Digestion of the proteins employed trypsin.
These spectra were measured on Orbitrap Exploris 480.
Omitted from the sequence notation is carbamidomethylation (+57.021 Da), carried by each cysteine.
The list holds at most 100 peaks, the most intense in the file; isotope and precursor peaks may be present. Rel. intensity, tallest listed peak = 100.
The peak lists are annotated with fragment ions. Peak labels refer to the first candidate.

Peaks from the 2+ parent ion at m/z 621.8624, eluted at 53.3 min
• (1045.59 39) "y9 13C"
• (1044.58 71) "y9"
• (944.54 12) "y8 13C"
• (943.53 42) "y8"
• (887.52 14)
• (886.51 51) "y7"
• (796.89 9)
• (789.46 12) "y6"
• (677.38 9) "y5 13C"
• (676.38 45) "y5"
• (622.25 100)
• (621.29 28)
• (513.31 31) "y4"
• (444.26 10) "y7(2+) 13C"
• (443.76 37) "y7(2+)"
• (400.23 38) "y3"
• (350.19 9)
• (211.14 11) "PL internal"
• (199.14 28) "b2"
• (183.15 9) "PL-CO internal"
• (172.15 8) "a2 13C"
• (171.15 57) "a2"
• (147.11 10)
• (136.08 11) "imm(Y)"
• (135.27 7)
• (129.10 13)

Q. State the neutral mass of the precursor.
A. Take the m/z, subtract 1.00728, multiply what remains by 2, and you get 1241.710 Da.

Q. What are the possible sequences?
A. VVTGPLYLPQR 0.99

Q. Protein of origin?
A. Endonuclease (AO090011000825, Q2TZJ8, Aspergillus oryzae), residues 214 to 224.